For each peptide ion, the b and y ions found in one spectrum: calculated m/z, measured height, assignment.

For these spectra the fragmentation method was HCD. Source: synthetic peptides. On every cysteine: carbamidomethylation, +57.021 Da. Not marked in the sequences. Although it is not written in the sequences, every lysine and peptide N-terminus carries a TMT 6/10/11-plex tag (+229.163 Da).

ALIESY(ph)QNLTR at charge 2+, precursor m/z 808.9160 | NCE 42
175.1190: 0.61 = y1; 276.1666: 0.20 = y2; 301.2073: 1.00 = b1; 389.2507: 0.13 = y3; 414.2914: 0.83 = b2; 503.2936: 0.09 = y4;
527.3754: 0.42 = b3; 631.3522: 0.06 = y5; 656.4180: 0.46 = b4; 743.4501: 0.27 = b5; 874.3818: 0.03 = y6; 961.4139: 0.11 = y7;
986.4797: 0.04 = b6; 1090.4564: 0.03 = y8; 1114.5383: 0.03 = b7; 1203.5405: 0.07 = y9; 1228.5812: 0.05 = b8; 1316.6246: 0.06 = y10;
1442.7130: 0.05 = b10

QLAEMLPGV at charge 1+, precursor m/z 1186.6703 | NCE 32
272.1605: 0.06 = y3; 358.2288: 0.20 = b1; 385.2445: 0.01 = y4; 471.3128: 0.20 = b2; 542.3500: 0.20 = b3; 671.3926: 0.77 = b4;
802.4330: 1.00 = b5; 915.5171: 0.63 = b6; 1069.5913: 0.02 = b8

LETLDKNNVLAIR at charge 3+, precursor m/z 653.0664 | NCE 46
175.1190: 1.00 = y1; 288.2030: 0.10 = y2; 343.2543: 0.38 = b1; 359.2401: 0.16 = y3; 472.2969: 0.57 = b2; 571.3926: 0.09 = y5;
573.3445: 0.43 = b3; 578.8718: 0.17 = y8²⁺; 579.8604: 0.19 = b6²⁺; 636.3853: 0.03 = y9²⁺; 636.8818: 0.28 = b7²⁺; 685.4355: 0.19 = y6;
686.4286: 0.18 = b4; 693.9033: 0.58 = b8²⁺; 743.4375: 0.13 = b9²⁺; 799.4785: 0.13 = y7; 799.9796: 0.02 = b10²⁺; 801.4556: 0.52 = b5;
807.9725: 0.01 = y12²⁺; 1156.7363: 0.04 = y8; 1271.7633: 0.02 = y9

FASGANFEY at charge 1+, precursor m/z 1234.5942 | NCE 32
377.2386: 0.61 = b1; 448.2757: 0.60 = b2; 535.3077: 0.47 = b3; 592.3292: 0.55 = b4; 663.3663: 0.58 = b5; 777.4092: 1.00 = b6;
858.3629: 0.02 = y8; 924.4777: 0.45 = b7; 1053.5203: 0.49 = b8

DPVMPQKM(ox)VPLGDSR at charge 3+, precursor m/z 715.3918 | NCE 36
175.1190: 0.08 = y1; 262.1510: 1.00 = y2; 345.1971: 0.53 = b1; 434.1994: 0.02 = y4; 442.2499: 0.04 = b2; 541.3184: 0.18 = b3;
547.2834: 0.02 = y5; 627.8677: 0.14 = b7²⁺; 644.3362: 0.24 = y6; 672.3588: 0.28 = b4; 688.3819: 0.04 = y10²⁺; 701.3854: 0.08 = b8²⁺;
736.9083: 0.08 = y11²⁺; 743.4046: 0.05 = y7; 750.9196: 0.07 = b9²⁺; 802.4285: 0.01 = y12²⁺; 855.9880: 0.02 = b11²⁺; 897.4702: 0.04 = b6;
900.4891: 0.10 = y14²⁺; 942.0122: 0.12 = b13²⁺

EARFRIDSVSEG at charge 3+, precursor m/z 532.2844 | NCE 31
205.0819: 0.12 = y2; 292.1139: 0.24 = y3; 293.6791: 0.12 = b3²⁺; 359.2128: 0.50 = b1; 445.2639: 0.12 = b5²⁺; 478.2144: 0.06 = y5;
501.8059: 0.03 = b6²⁺; 559.3194: 1.00 = b7²⁺; 602.8354: 0.41 = b8²⁺; 618.8202: 0.76 = y11²⁺; 652.3696: 0.35 = b9²⁺; 695.8857: 0.38 = b10²⁺;
760.4069: 0.12 = b11²⁺; 1009.4949: 0.06 = y9

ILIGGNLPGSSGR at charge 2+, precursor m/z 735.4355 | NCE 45
175.1190: 0.26 = y1; 232.1404: 0.08 = y2; 319.1725: 0.08 = y3; 337.1850: 0.01 = y7²⁺; 343.2543: 1.00 = b1; 394.2065: 0.01 = y8²⁺;
406.2045: 0.06 = y4; 456.3383: 0.64 = b2; 463.2259: 0.05 = y5; 560.2787: 0.39 = y6; 569.4224: 0.20 = b3; 626.4438: 0.11 = b4;
673.3628: 0.08 = y7; 683.4653: 0.18 = b5; 787.4057: 0.03 = y8; 797.5082: 0.31 = b6; 844.4272: 0.05 = y9; 901.4486: 0.19 = y10;
910.5923: 0.03 = b7; 1014.5327: 0.10 = y11; 1127.6167: 0.12 = y12; 1295.7521: 0.02 = b12

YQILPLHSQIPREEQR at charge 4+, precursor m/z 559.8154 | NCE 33
175.1190: 0.03 = y1; 303.1775: 0.10 = y2; 393.2336: 0.02 = b1; 427.2216: 0.14 = y10³⁺; 432.2201: 0.01 = y3; 464.9163: 0.02 = y11³⁺;
497.2672: 0.18 = y12³⁺; 521.2921: 0.43 = b2; 528.2833: 0.03 = y8²⁺; 534.9619: 0.02 = y13³⁺; 547.8316: 0.01 = b7²⁺; 559.3330: 0.13 = b12³⁺;
571.7993: 0.23 = y9²⁺; 634.3762: 0.52 = b3; 640.3287: 0.38 = y10²⁺; 645.3615: 0.01 = b14³⁺; 696.8707: 0.13 = y11²⁺; 745.3972: 1.00 = y12²⁺;
747.4603: 0.18 = b4; 801.9391: 0.03 = y13²⁺; 957.5970: 0.02 = b6

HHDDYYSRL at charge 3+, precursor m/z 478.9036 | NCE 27
132.1019: 0.01 = y1; 252.6477: 0.31 = b2²⁺; 310.1611: 0.87 = b3²⁺; 351.1845: 0.02 = y5²⁺; 367.2291: 0.74 = b1; 367.6746: 1.00 = b4²⁺;
375.2350: 0.18 = y3; 449.2063: 0.21 = b5²⁺; 504.2880: 0.10 = b2; 530.7379: 0.05 = b6²⁺; 534.7409: 0.36 = y8²⁺; 538.2984: 0.41 = y4;
574.2540: 0.02 = b7²⁺; 701.3617: 0.38 = y5; 734.3419: 0.04 = b4; 816.3887: 0.37 = y6; 931.4156: 0.36 = y7

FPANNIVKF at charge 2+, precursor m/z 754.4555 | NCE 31
377.2386: 0.67 = b1; 474.2914: 0.02 = b2; 523.3442: 0.19 = y2; 545.3285: 0.04 = b3; 566.3398: 0.11 = y8²⁺; 622.4125: 0.19 = y3;
659.3714: 0.05 = b4; 671.9160: 0.33 = b8²⁺; 735.4966: 0.06 = y4; 773.4144: 0.08 = b5; 849.5396: 0.06 = y5; 886.4984: 0.12 = b6;
963.5825: 0.08 = y6; 985.5668: 0.11 = b7; 1034.6196: 0.05 = y7; 1131.6724: 1.00 = y8

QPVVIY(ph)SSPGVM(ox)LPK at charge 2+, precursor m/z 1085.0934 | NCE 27
358.2288: 1.00 = b1; 376.2757: 0.10 = y1; 473.3285: 0.75 = y2; 554.3500: 0.36 = b3; 586.4125: 0.13 = y3; 653.4184: 0.34 = b4;
733.4479: 0.16 = y4; 766.5024: 0.21 = b5; 889.5378: 0.02 = y6; 906.4826: 0.19 = y14²⁺; 986.5906: 0.31 = y7; 1009.5321: 0.09 = b6;
1073.6227: 0.06 = y8; 1160.6547: 0.08 = y9; 1183.5962: 0.16 = b8; 1403.6843: 0.09 = y10; 1436.7388: 0.08 = b11; 1516.7684: 0.13 = y11;
1583.7742: 0.05 = b12; 1615.8368: 0.12 = y12; 1696.8583: 0.12 = b13; 1811.9580: 0.22 = y14

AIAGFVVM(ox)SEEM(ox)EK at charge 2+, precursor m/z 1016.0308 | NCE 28
301.2073: 0.58 = b1; 376.2757: 0.56 = y1; 414.2914: 1.00 = b2; 485.3285: 1.00 = b3; 505.3183: 0.17 = y2; 542.3500: 0.43 = b4;
652.3537: 0.23 = y3; 689.4184: 0.69 = b5; 781.3963: 0.21 = y4; 788.4868: 0.94 = b6; 809.3887: 0.03 = y12²⁺; 865.9307: 0.07 = y13²⁺;
887.5552: 0.66 = b7; 910.4389: 0.11 = y5; 997.4709: 0.30 = y6; 1034.5906: 0.20 = b8; 1144.5063: 0.15 = y7; 1243.5747: 0.28 = y8;
1250.6653: 0.07 = b10; 1342.6432: 0.08 = y9; 1379.7078: 0.05 = b11; 1546.7330: 0.06 = y11; 1617.7701: 0.06 = y12; 1655.7858: 0.05 = b13

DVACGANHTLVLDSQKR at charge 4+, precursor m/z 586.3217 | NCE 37
175.1190: 0.13 = y1; 345.1971: 0.12 = b1; 374.2374: 1.00 = y4²⁺; 431.7508: 0.03 = y5²⁺; 444.2656: 0.19 = b2; 475.9507: 0.04 = y10³⁺;
488.2929: 0.10 = y6²⁺; 513.9650: 0.01 = y11³⁺; 515.3027: 0.21 = b3; 527.7505: 0.11 = b8²⁺; 537.8271: 0.20 = y7²⁺; 578.2744: 0.11 = b9²⁺;
594.3691: 0.41 = y8²⁺; 634.8164: 0.05 = b10²⁺; 644.8929: 0.53 = y9²⁺; 675.3333: 0.10 = b4; 684.3506: 0.04 = b11²⁺; 713.4224: 0.10 = y10²⁺;
723.3893: 0.03 = b16³⁺; 732.3548: 0.21 = b5; 747.4675: 0.05 = y4; 770.4438: 0.04 = y11²⁺; 798.4061: 0.02 = b13²⁺; 803.3919: 0.16 = b6;
834.4731: 0.02 = y13²⁺; 862.4944: 0.02 = y5; 917.4348: 0.21 = b7; 975.5784: 0.03 = y6; 1074.6469: 0.02 = y7; 1187.7310: 0.01 = y8

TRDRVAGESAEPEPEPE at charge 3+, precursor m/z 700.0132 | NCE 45
148.0604: 0.06 = y1; 245.1132: 1.00 = y2; 301.6766: 0.02 = b3²⁺; 331.2179: 0.02 = b1; 379.7272: 0.02 = b4²⁺; 487.3190: 0.03 = b2;
493.2906: 0.02 = b7²⁺; 557.8120: 0.07 = b8²⁺; 601.3279: 0.05 = b9²⁺; 602.3459: 0.09 = b3; 636.8466: 0.07 = b10²⁺; 701.3678: 0.20 = b11²⁺;
749.8942: 0.05 = b12²⁺; 814.4155: 0.06 = b13²⁺; 862.9419: 0.02 = b14²⁺